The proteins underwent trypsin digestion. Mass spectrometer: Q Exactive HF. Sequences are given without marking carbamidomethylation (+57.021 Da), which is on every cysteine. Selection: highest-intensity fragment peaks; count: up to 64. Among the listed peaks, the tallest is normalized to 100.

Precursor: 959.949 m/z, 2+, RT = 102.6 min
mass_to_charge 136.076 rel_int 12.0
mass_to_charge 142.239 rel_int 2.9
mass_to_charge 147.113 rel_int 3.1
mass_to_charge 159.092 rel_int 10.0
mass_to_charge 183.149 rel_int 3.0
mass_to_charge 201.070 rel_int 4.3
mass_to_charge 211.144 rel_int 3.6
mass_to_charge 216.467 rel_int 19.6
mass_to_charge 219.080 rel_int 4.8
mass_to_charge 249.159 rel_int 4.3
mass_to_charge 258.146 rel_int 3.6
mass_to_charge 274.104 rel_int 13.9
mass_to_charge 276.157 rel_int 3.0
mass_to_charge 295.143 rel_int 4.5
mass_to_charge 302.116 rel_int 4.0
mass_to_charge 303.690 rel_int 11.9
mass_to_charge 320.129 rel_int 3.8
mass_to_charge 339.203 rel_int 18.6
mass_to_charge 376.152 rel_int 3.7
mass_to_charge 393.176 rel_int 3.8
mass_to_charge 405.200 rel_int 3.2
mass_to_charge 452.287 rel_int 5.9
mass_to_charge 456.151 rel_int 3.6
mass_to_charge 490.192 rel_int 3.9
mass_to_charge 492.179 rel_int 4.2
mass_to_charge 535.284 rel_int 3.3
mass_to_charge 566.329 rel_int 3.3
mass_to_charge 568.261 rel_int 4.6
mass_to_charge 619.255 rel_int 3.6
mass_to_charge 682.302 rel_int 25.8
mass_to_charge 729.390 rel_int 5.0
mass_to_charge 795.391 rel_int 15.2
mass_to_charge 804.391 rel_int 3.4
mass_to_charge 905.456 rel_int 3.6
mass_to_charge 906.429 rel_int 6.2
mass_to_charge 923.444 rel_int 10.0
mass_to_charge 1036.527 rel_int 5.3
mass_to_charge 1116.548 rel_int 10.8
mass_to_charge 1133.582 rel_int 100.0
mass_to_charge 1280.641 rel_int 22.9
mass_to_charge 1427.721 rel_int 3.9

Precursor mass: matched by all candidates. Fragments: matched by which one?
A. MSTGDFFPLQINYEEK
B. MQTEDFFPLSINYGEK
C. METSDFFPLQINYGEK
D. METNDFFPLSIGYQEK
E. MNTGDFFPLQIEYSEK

It is A, MSTGDFFPLQINYEEK. b and y ions that find a matching peak: 14 for A, 3 for B, 2 for C, 2 for D and 2 for E.

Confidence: secure, 99%
Fragment ions: y1 at 147.113 | y2 at 276.157 | y3 at 405.200 | y4 at 568.261 | y5 at 682.302 | y6 at 795.391 | y7 at 923.444 | y8 at 1036.527 | y9 at 1133.582 | y10 at 1280.641 | y11 at 1427.721 | b2 at 219.080 | b3 at 320.129 | b5 at 492.179 | y2-H2O at 258.146 | y7-NH3 at 906.429 | y9-NH3 at 1116.548 | b2-H2O at 201.070 | b3-H2O at 302.116 | int PL-CO at 183.149 | int PL at 211.144 | int TGD at 274.104 | int FF at 295.143 | int PLQ at 339.203 | int PLQI at 452.287 | int PLQIN at 566.329 | int PLQINY at 729.390 | Y immonium at 136.076